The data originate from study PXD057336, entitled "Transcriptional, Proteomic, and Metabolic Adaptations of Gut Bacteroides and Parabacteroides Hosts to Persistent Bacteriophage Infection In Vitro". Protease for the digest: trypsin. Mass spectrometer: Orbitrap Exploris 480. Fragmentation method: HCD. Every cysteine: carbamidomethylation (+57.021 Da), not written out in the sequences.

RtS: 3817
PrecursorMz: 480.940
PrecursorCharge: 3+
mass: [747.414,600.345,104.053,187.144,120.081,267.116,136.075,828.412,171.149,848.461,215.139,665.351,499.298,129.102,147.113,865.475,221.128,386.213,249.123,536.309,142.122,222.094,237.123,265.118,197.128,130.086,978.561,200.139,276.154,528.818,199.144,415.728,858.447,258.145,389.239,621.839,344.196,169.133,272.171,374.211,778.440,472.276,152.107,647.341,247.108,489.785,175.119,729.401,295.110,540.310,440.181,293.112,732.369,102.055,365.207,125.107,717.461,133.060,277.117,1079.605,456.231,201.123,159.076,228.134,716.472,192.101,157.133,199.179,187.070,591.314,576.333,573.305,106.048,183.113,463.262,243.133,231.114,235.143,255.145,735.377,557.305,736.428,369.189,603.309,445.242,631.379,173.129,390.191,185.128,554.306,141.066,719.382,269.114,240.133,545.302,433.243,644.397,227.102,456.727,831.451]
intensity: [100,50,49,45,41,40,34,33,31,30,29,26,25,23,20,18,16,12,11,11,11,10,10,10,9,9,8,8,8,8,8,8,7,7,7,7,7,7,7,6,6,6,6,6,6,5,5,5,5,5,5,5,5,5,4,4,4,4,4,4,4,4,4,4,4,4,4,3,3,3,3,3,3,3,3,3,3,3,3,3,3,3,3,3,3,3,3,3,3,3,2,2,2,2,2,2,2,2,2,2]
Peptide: VVYTISFDKIQK - very high
Modified residues: none
Elemental formula: C68H109N15O19
Theoretical neutral mass: 1439.8024 Da
Intensity explained: 27%
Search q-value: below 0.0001
Neutral mass: 1439.798 Da
Order not shown by the fragments: D8-Q11
What each peak is: 120.081 -> immonium F | 136.075 -> immonium Y | 171.149 -> a2 | 848.461 -> y7-NH3 | 129.102 -> y1-H2O | 147.113 -> y1 | 865.475 -> y7 | 130.086 -> y1-NH3 | 978.561 -> y8 | 199.144 -> b2 | 258.145 -> y2-NH3 | 621.839 -> y10(2+) | 344.196 -> b3-H2O | 778.440 -> y6 | 489.785 -> y8(2+) | 540.310 -> y9(2+) | 1079.605 -> y9 | 576.333 -> b5 | 463.262 -> b4 | 445.242 -> b4-H2O | 631.379 -> y5 | 433.243 -> y7(2+)
Likely also present: MYEFLEK (2+), giving 276.154 -> y2 | 295.110 -> b2 | 389.239 -> y3 | 536.309 -> y4 | 665.351 -> y5 | 828.412 -> y6